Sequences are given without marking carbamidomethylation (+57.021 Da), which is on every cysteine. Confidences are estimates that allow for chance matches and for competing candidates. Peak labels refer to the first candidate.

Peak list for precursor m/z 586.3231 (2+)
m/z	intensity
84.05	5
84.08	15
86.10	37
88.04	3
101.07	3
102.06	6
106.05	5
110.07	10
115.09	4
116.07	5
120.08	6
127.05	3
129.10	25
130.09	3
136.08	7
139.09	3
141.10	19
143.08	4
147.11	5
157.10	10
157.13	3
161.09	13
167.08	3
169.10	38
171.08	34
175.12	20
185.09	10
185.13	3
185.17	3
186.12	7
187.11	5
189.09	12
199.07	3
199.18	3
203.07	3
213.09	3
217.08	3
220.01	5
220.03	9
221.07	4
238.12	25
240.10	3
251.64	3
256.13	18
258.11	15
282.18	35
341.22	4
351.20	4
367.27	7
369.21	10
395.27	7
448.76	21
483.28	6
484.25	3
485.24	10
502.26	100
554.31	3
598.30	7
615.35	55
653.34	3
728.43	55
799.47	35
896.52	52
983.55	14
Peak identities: [(175.12, "y1"), (502.26, "y4"), (615.35, "y5"), (728.43, "y6"), (799.47, "y7"), (896.52, "y8"), (448.76, "y8^2+"), (983.55, "y9"), (189.09, "b2"), (484.25, "y4-18"), (485.24, "y4-17"), (483.28, "y9-18^2+"), (171.08, "b2-18"), (258.11, "b3-18"), (161.09, "a2"), (141.10, "internal-PA-28"), (157.10, "internal-SP-28"), (157.13, "internal-AL-28"), (167.08, "internal-SP-18"), (169.10, "internal-PA"), (185.09, "internal-SP"), (185.13, "internal-AL"), (238.12, "internal-SPA-18"), (256.13, "internal-SPA"), (282.18, "internal-PAL"), (369.21, "internal-SPAL"), (395.27, "internal-PALL"), (84.05, "Imm-E-18"), (86.10, "Imm-L/I"), (102.06, "Imm-E")]
Proposed peptide: TSSPALLPTER [0.99]
Chemical formula: C50H86N14O18
Monoisotopic mass: 1170.6245 Da
Bond coverage: 7 of 10
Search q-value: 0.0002
Neutral mass: 1170.632 Da
Order taken from the database: T1-S2, P8-E10

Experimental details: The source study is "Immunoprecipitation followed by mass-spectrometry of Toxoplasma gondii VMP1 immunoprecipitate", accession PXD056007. In terms of species, the sample is from Toxoplasma gondii RH. Experimental condition: strain: RH TIR1; material: tachyzoites grown in human foreskin fibroblasts; genotype: parental (RHTIR1); treatment: no auxin (IAA); time: 48 h post-infection; extract: anti-HA immunoprecipitate. Protease used: trypsin. Run on Q Exactive HF, fragmented with HCD.